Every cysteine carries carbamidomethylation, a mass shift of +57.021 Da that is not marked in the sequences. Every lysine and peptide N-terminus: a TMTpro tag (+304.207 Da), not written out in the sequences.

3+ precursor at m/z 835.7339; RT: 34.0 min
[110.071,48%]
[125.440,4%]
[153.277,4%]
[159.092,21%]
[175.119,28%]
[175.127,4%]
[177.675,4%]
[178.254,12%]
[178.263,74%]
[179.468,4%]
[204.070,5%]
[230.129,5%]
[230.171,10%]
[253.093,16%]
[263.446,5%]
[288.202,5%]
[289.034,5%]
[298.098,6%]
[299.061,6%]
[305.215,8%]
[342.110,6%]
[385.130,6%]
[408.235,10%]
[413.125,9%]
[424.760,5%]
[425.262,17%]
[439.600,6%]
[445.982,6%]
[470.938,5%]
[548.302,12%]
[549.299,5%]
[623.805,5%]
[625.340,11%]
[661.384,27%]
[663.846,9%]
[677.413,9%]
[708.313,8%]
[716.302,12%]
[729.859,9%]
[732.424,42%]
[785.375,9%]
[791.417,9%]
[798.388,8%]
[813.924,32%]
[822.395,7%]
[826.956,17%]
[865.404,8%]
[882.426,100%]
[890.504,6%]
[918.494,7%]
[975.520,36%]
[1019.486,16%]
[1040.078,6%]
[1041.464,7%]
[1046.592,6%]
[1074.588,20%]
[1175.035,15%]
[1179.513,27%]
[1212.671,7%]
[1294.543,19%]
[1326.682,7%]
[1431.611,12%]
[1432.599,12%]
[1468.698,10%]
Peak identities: 175.119 -> y(1), 288.202 -> y(2), 425.262 -> y(3), 625.340 -> y(5), 785.375 -> y(6), 882.426 -> y(7), 1019.486 -> y(8), 1179.513 -> y(9), 1294.543 -> y(10), 1431.611 -> y(11), 716.302 -> y(11)++, 548.302 -> b(3), 661.384 -> b(4), 732.424 -> b(5), 918.494 -> b(6), 975.520 -> b(7), 1074.588 -> b(8), 1326.682 -> b(10), 663.846 -> b(10)++, 408.235 -> y(3)-NH3, 865.404 -> y(7)-NH3, 1468.698 -> b(11)-H2O, 890.504 -> a(6), 1046.592 -> a(8), 253.093 -> int HD, 298.098 -> int CH, 413.125 -> int HDC, 708.313 -> int PCAEHL, 110.071 -> immonium H, 159.092 -> immonium W, 305.215 -> tag ion
Putative peptide: GEGLAWGVHDCHPCAEHLR - 99%
Formula: C101[13C]7H162N32[15N]2O31S2
Monoisotopic mass: 2504.1762 Da
Precursor mass error: +1.5 ppm
From protein: Latent-transforming growth factor beta-binding protein 4 (Ltbp4, Q8K4G1)
Protein's organism: Mus musculus
Measured neutral mass: 2504.180 Da

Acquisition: The sample derives from Mus musculus. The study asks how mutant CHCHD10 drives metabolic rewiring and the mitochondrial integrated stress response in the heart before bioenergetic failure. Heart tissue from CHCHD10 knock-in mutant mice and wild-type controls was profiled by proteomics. Experimental condition: material: heart. Protease used: trypsin. Instrument: Orbitrap Fusion Lumos, HCD.